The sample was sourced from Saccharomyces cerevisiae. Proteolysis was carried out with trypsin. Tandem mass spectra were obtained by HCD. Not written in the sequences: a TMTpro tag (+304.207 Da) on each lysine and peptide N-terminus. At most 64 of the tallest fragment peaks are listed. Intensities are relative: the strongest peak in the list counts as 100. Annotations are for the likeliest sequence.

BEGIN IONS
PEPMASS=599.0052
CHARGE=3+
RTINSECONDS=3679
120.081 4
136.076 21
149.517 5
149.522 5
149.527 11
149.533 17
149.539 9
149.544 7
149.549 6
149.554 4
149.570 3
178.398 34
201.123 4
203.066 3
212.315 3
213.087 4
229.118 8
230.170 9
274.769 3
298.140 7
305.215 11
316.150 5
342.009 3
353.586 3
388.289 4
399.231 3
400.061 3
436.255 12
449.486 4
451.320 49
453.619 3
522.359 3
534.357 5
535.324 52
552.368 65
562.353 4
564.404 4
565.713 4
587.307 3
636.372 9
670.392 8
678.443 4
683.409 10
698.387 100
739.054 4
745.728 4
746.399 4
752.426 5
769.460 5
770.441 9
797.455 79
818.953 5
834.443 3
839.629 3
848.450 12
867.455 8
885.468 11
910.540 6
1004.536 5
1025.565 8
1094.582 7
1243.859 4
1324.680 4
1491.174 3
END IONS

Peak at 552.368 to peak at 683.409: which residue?
The interval measures 131.041 and matches methionine (M), residue mass 131.040.

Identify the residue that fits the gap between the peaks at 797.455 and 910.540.
With a residue mass of 113.084, leucine or isoleucine (L/I) matches the gap of 113.085.

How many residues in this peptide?
Number of residues: 10.

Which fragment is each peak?
y(1) +K (451.320); y(2) +T (552.368); y(3) +M (683.409); y(4) +S (770.441); y(5) +D (885.468); b(1) +M (436.255); b(2) +V (535.324); b(3) +Y (698.387); b(4) +V (797.455); b(5) +L (910.540); b(6) +D (1025.565); y(2)-H2O (534.357); y(4)-H2O (752.426); y(5)-H2O (867.455); b(7)-H2O (1094.582); a(3) (670.392); a(4) (769.460); internal-LD-CO (201.123); internal-DS (203.066); internal-LD (229.118); internal-LDS-H2O (298.140); internal-LDS (316.150); immonium Y (136.076); whole tag (305.215)

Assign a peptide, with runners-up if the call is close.
MVYVLDSMTK (confidence 99%)